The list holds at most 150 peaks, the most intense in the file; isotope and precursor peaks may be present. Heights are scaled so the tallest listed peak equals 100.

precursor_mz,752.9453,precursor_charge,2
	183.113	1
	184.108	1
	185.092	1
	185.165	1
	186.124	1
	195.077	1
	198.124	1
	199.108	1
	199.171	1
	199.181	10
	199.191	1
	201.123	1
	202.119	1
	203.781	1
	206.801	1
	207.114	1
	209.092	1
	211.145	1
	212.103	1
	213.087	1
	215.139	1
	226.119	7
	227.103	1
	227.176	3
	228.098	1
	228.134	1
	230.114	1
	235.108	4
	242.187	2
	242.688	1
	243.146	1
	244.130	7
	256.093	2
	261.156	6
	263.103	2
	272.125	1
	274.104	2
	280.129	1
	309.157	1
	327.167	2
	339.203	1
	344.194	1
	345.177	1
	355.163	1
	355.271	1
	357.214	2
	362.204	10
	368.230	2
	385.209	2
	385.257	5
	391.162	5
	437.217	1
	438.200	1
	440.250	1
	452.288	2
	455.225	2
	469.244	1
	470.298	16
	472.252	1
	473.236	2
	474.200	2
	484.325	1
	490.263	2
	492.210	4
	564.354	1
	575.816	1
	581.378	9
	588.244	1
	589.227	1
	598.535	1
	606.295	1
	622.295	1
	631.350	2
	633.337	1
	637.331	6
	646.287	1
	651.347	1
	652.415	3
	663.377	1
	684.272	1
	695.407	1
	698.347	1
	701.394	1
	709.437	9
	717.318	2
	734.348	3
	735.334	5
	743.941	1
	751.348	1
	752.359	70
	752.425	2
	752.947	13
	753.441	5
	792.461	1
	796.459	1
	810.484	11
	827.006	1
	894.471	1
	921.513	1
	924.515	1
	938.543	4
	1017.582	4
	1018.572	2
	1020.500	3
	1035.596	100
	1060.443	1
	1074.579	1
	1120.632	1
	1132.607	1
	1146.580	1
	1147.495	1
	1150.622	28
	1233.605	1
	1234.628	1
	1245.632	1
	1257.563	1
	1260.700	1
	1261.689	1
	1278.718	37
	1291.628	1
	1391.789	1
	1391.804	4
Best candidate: IIKDPQTGAPVPLR
Conf.: confident
Modified residues: none; Precursor error: -0.8 ppm; Explained intensity: 64%; Bond coverage: 11 of 13; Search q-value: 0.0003; Source protein: Acetyl-CoA carboxylase (ACC1, Q00955); Organism: Saccharomyces cerevisiae; Peptide ends: one end was not made by the enzyme; Order not shown by the fragments: P12-R14
Matched peaks: {"385.257": "y3", "484.325": "y4", "581.378": "y5", "652.415": "y6", "709.437": "y7", "810.484": "y8", "938.543": "y9", "1035.596": "y10", "1150.622": "y11", "575.816": "y11^2", "1278.718": "y12", "1391.804": "y13", "227.176": "b2", "355.271": "b3", "470.298": "b4", "695.407": "b6", "796.459": "b7", "924.515": "b9", "1120.632": "b11", "368.230": "y3-NH3", "564.354": "y5-NH3", "921.513": "y9-NH3", "1017.582": "y10-H2O", "1018.572": "y10-NH3", "1132.607": "y11-H2O", "1260.700": "y12-H2O", "1261.689": "y12-NH3", "631.350": "y12-NH3^2", "452.288": "b4-H2O", "199.181": "a2", "743.941": "parent-H2O^2", "752.947": "parent^2", "185.092": "DP-CO internal", "198.124": "PQ-CO internal", "202.119": "QT-CO internal", "211.145": "PL internal", "212.103": "QT-H2O internal", "213.087": "DP internal", "226.119": "PQ internal", "230.114": "QT internal", "242.187": "IK internal", "244.130": "KD internal", "309.157": "PQT-H2O internal", "327.167": "PQT internal", "357.214": "IKD internal", "455.225": "PQTGA internal", "469.244": "KDPQ internal"}

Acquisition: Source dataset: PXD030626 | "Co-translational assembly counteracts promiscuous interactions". The sample is from Saccharomyces cerevisiae. Sample details: material: affinity pull-down eluate. The enzyme used for digestion was trypsin. Instrument = Orbitrap Fusion Lumos. Fragment peaks have been charge-reduced to 1+ wherever their charge could be determined.